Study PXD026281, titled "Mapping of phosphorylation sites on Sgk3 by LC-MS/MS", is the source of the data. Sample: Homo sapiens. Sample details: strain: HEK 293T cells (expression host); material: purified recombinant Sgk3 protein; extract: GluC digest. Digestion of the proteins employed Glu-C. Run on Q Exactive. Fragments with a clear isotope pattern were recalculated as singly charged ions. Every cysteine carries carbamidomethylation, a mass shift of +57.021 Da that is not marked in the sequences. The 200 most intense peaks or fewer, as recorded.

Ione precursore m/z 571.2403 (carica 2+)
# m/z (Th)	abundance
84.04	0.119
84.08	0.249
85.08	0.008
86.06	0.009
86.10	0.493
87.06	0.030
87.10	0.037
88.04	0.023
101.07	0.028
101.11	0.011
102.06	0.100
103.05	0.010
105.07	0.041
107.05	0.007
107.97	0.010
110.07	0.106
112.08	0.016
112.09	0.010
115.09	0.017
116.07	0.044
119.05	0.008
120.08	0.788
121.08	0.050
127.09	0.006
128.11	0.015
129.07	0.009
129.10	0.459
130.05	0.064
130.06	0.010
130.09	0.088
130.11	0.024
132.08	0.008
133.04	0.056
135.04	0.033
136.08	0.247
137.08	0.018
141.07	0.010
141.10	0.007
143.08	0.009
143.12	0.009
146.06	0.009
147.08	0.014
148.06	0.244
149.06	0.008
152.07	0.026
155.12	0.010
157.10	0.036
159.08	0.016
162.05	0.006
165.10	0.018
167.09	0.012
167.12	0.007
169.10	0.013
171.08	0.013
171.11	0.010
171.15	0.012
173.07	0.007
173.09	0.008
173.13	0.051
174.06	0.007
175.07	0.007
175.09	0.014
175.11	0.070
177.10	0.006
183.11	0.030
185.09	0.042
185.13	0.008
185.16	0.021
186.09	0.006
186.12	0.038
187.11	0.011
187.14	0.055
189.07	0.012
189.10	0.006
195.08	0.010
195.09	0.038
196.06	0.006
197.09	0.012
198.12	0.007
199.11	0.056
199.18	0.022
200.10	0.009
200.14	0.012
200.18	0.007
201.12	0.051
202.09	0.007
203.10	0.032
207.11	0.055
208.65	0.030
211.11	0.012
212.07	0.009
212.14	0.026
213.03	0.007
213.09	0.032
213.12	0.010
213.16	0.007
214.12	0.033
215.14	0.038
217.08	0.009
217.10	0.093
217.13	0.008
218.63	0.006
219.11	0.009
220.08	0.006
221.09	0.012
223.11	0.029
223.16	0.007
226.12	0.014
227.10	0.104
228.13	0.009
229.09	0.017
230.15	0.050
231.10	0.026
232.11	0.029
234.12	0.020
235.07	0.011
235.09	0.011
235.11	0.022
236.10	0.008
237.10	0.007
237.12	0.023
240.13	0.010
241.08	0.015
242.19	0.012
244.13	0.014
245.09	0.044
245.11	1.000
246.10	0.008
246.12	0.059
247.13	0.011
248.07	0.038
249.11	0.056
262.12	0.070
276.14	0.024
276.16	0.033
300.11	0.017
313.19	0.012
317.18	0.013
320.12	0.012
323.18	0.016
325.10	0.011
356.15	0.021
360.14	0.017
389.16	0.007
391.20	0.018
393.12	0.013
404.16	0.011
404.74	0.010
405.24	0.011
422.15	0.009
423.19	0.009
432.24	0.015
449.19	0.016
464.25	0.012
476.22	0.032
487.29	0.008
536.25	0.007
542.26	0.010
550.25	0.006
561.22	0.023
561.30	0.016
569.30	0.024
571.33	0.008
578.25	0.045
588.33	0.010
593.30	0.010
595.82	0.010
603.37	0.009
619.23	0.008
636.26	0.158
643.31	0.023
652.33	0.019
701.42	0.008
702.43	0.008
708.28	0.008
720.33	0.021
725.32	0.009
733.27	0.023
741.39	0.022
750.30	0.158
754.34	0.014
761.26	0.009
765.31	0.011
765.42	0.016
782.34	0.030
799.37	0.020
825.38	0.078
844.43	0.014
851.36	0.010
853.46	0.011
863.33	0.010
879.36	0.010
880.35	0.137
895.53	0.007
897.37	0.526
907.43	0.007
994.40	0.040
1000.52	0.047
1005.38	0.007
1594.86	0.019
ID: FNCRFGDPE
Reliability: 0.99
Elemental formula: C49H68N14O16S; Monoisotopic mass: 1140.4658 Da; Share of listed intensity explained: 43%; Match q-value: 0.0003; Protein's organism: Homo sapiens; Neutral mass: 1140.466 Da; Residues whose order the peaks leave open: F1-N2
Labelled peaks: 245.11 [y2], 120.08 [imm F], 897.37 [b7], 148.06 [y1], 84.04 [imm E-H2O], 227.10 [y2-H2O], 102.06 [imm E], 262.12 [b2], 130.05 [y1-H2O], 246.12 [y2 iso1], 133.04 [imm C(cam)], 121.08 [imm F iso1], 578.25 [b4], 245.09 [b2-NH3], 185.09 [internal-DP-CO], 213.09 [internal-DP], 476.22 [internal-RFGD], 87.06 [imm N], 782.34 [b6], 88.04 [imm D], 561.22 [b4-NH3], 720.33 [y6], 234.12 [a2], 360.14 [y3], 449.19 [b7++], 754.34 [a6], 320.12 [internal-FGD], 765.31 [b6-NH3], 879.36 [b7-H2O], 112.09 [imm R-NH3], 863.33 [y7-NH3], 725.32 [b5], 422.15 [b3], 149.06 [y1 iso1], 246.10 [b2-NH3 iso1], 550.25 [a4]